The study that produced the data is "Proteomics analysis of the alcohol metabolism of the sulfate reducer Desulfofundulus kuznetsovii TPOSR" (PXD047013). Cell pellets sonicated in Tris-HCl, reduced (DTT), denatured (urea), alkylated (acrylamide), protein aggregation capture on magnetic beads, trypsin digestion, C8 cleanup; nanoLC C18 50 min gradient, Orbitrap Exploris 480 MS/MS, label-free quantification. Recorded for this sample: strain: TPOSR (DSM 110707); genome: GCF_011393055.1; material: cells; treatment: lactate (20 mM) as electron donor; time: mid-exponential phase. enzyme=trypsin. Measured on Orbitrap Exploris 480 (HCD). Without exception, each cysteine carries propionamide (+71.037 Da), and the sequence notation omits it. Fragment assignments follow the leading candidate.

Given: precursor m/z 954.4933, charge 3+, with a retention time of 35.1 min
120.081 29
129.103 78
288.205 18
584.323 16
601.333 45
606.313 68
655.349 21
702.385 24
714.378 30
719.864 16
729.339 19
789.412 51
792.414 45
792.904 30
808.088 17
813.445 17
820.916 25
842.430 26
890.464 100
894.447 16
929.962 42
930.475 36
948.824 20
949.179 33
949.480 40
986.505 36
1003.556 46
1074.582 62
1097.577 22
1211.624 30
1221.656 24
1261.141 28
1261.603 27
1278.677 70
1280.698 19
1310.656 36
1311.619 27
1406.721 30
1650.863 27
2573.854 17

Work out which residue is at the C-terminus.
Arginine, written R.

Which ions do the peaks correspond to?
y2 288.205, y5 601.333, y6 702.385, y7 789.412, y8 890.464, y9 1003.556, y10 1074.582, y11 1221.656, y12 1278.677, y13 1406.721, y15 1650.863, y23^2+ 1310.656, b7 813.445, b9 1097.577, b10 1211.624, b10^2+ 606.313, b13^2+ 792.414, b14^2+ 820.916, b15^2+ 894.447, b16^2+ 929.962, b17^2+ 986.505, b12-17^2+ 719.864, p-17^3+ 948.824, imm(F) 120.081

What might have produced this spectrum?
KIVNETQFHNPFQGFALTSTPSEIR, probability 99%

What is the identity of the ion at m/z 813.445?
m/z 813.445: b7, the first 7 residues (KIVNETQ), charge 1+.

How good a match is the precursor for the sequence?
Calc. m/z 954.4909, error +2.5 ppm.

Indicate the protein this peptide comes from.
Galactose-1-phosphate uridylyltransferase (SAMN02745219_00899, A0A1M6DGM1, Desulfofundulus thermosubterraneus), residues 7 to 31.